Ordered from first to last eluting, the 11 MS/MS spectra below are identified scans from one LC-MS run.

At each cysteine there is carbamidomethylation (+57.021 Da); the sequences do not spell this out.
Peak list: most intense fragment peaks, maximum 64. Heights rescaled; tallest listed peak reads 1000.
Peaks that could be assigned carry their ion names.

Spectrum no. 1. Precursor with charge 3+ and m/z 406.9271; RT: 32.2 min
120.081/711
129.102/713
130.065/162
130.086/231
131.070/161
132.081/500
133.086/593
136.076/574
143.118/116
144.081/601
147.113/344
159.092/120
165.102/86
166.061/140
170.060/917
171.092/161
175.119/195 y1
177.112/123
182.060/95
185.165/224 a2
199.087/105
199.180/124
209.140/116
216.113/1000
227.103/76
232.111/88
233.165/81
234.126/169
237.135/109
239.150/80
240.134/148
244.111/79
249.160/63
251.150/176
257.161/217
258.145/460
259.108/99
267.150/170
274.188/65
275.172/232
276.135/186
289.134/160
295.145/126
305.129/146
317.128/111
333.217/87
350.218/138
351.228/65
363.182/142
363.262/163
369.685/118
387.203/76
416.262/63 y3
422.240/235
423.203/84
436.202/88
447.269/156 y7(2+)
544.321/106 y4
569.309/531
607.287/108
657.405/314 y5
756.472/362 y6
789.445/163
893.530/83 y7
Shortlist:
  LVIHVIQQLR (0.90)
Precursor error: -1.1 ppm
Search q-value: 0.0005
Protein's organism: Drosophila melanogaster

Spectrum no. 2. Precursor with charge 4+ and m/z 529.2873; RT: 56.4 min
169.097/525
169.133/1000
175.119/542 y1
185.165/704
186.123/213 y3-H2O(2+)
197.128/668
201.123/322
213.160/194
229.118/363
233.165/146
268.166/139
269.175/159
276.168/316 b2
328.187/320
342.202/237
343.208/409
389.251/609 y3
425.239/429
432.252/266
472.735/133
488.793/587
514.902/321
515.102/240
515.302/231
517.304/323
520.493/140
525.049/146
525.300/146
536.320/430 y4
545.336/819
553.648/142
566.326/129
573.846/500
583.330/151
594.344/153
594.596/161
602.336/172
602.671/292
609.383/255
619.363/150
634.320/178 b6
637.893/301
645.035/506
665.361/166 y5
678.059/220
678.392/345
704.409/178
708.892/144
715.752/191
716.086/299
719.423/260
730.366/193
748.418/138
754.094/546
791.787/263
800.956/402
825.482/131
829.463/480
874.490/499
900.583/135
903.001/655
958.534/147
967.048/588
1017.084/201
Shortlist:
  KFVSDGIFKAELNEFLTR (0.90)
Precursor error: -0.3 ppm
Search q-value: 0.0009

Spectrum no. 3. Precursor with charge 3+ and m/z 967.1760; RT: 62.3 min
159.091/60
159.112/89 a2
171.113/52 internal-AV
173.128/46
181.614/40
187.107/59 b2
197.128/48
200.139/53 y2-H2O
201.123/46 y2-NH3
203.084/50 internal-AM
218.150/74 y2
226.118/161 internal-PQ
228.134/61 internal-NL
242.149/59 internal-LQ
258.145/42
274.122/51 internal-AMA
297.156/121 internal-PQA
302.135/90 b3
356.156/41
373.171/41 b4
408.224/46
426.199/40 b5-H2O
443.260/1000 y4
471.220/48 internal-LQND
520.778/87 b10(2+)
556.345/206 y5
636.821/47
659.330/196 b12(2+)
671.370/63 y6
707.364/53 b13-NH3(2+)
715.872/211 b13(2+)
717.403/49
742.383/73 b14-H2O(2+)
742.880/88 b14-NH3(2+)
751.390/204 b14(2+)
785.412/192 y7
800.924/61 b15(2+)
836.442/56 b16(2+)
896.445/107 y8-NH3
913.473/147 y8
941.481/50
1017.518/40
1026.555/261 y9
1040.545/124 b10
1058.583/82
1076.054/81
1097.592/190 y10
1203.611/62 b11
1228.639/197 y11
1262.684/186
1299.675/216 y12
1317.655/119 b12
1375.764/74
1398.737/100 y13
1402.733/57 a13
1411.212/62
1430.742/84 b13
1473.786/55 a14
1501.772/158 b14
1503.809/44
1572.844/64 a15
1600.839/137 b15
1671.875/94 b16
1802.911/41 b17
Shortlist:
  SVDAAQNVVRYNLAVAMALQNDLPQAK (0.98)
Precursor error: +1.4 ppm
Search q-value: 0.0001

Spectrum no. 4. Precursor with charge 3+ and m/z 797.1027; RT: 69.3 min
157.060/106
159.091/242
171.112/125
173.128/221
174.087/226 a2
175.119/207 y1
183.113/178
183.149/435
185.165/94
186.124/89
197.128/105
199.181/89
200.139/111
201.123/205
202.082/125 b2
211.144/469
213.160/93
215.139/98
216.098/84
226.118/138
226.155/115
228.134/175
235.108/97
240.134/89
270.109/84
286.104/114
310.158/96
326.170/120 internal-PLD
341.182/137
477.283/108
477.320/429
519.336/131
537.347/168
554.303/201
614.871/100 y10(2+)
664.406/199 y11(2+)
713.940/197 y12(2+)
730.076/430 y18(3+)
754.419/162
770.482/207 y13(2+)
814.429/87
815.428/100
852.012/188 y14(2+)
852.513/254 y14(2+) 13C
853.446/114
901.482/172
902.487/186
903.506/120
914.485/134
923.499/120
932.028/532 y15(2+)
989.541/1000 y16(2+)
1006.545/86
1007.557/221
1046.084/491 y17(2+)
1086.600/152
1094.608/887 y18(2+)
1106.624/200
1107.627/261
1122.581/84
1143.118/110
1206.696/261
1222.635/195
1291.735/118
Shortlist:
  NSPLDCYLVVQRTTLVILER (0.99)
Precursor error: +1.2 ppm
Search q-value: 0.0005
Protein's organism: Drosophila melanogaster

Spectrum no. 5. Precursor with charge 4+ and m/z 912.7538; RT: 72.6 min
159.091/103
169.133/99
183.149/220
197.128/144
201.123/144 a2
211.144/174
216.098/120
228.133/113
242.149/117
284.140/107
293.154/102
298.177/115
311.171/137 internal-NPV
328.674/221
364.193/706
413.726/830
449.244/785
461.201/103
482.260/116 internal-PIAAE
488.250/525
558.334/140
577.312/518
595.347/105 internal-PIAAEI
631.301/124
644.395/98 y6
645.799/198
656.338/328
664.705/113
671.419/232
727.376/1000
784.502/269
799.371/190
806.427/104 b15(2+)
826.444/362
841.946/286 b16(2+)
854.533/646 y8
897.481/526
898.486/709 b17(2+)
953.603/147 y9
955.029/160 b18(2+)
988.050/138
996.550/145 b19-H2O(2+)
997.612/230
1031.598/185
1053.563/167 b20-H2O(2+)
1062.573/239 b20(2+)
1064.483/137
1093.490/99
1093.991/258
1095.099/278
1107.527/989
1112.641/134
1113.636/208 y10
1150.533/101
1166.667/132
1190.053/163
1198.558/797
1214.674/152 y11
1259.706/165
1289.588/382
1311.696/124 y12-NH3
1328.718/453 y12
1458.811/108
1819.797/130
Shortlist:
  DISNSIAKNCPKALVAIITNPVNTCVPIAAEILK (0.90)
Precursor error: +1.9 ppm
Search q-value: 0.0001
Protein's organism: Drosophila melanogaster

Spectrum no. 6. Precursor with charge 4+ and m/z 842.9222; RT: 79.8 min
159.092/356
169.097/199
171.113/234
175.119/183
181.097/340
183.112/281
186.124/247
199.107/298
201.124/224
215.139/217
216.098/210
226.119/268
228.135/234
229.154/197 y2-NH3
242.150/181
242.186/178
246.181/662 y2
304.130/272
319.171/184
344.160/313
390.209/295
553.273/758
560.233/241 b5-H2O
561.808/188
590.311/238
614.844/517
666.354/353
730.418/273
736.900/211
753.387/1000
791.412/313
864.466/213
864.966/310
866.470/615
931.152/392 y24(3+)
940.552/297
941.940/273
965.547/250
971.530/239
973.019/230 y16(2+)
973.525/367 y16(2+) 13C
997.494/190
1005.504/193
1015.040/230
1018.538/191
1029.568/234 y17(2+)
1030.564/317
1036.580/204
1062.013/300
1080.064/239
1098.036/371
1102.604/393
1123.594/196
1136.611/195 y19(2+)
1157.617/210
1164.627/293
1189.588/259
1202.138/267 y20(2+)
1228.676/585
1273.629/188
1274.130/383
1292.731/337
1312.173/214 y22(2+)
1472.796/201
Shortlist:
  TDPTYPAGYMDVITLEKTGEFFRLVYDVK (0.90)
Precursor error: -2.7 ppm
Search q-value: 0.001
Protein's organism: Drosophila melanogaster

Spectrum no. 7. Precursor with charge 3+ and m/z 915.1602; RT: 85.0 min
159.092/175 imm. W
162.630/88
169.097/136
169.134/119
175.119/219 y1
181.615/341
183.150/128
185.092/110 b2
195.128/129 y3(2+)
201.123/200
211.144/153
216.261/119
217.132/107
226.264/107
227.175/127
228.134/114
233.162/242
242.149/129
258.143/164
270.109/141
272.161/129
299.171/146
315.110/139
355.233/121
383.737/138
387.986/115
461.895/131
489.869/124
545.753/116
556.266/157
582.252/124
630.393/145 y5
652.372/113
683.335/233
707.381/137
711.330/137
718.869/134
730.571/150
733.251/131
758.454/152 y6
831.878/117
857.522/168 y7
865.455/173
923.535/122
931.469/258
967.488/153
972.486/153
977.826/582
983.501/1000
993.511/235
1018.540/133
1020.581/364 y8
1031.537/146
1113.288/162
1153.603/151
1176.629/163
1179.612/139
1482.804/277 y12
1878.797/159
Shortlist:
  SPPPLLPWAQSSPAFFYVQQITLR (0.90)
Precursor error: +2.0 ppm
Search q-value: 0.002
Protein's organism: Drosophila melanogaster

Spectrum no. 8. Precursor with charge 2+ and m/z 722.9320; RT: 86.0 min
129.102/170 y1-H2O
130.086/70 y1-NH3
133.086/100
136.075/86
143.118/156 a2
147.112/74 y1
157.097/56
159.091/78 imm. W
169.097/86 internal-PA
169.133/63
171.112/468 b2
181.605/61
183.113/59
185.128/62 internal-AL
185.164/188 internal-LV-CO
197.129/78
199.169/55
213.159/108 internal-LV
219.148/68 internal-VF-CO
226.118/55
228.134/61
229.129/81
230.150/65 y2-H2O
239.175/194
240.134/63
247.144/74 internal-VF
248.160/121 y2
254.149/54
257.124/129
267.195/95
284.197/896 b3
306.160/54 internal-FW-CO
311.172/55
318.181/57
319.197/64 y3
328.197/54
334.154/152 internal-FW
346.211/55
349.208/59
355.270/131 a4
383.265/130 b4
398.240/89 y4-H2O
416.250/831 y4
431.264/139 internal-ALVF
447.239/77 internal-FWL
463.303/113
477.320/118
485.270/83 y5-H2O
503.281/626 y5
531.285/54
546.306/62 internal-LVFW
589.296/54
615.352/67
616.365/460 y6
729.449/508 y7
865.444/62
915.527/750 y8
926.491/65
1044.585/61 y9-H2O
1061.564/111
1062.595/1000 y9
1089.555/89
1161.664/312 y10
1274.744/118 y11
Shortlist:
  VALVFWLLSPATK (0.99)
Precursor error: +0.3 ppm
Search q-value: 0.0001
Protein's organism: Drosophila melanogaster

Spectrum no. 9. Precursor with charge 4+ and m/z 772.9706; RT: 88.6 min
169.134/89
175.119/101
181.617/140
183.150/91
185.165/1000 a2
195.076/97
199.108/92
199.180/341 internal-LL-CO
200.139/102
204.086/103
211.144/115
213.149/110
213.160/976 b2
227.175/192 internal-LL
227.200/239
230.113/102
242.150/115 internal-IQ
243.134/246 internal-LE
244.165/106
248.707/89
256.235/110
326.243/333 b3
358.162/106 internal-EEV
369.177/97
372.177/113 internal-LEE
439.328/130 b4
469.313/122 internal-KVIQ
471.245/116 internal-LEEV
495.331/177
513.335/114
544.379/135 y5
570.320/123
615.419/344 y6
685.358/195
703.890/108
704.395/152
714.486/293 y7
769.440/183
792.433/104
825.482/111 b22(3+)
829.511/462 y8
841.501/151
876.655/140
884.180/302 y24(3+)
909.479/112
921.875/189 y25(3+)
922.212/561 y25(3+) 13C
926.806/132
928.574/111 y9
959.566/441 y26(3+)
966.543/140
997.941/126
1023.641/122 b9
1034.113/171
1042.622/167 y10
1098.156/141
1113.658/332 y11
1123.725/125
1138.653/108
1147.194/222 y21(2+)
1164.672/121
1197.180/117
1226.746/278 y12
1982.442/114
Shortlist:
  VLLLEEVVKVIQEEKLLANVDVAGKVLK (0.90)
Precursor error: +0.3 ppm
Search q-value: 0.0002
Protein's organism: Drosophila melanogaster

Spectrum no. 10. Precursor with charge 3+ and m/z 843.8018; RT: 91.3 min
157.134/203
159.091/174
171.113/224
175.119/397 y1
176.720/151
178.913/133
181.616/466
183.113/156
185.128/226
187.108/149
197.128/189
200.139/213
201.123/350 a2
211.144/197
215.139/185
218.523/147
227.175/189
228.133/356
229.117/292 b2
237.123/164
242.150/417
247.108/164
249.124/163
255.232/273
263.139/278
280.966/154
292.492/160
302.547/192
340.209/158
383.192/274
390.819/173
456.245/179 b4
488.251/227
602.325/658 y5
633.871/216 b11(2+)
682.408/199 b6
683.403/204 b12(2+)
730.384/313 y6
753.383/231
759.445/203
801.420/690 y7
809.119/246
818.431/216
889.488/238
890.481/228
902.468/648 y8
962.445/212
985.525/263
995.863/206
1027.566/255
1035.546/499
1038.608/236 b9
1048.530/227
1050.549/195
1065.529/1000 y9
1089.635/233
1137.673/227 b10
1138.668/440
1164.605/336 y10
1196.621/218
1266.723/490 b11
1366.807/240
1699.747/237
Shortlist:
  LDINLLDKIVEVVYTAQGEQLR (0.99)
Precursor error: -0.6 ppm
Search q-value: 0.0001
Protein's organism: Drosophila melanogaster

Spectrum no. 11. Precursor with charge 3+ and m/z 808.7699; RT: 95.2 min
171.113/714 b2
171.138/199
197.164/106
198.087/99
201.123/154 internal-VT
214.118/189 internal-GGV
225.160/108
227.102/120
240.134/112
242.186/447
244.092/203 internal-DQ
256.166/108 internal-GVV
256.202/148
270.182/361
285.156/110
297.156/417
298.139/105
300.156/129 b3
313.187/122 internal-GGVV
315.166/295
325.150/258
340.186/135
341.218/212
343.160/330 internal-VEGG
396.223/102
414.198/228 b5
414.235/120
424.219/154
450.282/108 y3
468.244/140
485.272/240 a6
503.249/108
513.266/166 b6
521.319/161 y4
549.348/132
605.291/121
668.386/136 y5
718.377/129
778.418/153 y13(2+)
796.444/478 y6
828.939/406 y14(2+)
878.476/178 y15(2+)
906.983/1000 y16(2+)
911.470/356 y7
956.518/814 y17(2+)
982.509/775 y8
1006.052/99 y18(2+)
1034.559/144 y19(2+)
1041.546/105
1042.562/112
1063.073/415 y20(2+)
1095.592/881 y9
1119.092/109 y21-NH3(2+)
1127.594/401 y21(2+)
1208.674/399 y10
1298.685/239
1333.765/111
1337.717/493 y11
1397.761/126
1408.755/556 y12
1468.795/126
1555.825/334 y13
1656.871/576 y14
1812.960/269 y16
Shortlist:
  AVEGGVVGVTFAEIIADQFARFK (0.99)
Precursor error: +1.2 ppm
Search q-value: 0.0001
Protein's organism: Drosophila melanogaster

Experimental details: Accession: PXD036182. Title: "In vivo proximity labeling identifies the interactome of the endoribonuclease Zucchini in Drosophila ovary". The sample was prepared from Drosophila melanogaster. Ovaries lysed in SDS, acetone precipitated, urea denatured, reduced, alkylated, trypsin digested; biotinylated peptides enriched on streptavidin beads and eluted with acetonitrile/TFA; label-free LC-MS/MS on Orbitrap Eclipse. The sample: material: ovary; genotype: transgenic Zucchini-TurboID; treatment: bait: Zucchini-TurboID; extract: streptavidin-enriched biotinylated peptides. Proteolysis: trypsin. MS/MS on Orbitrap Eclipse, fragmentation by HCD.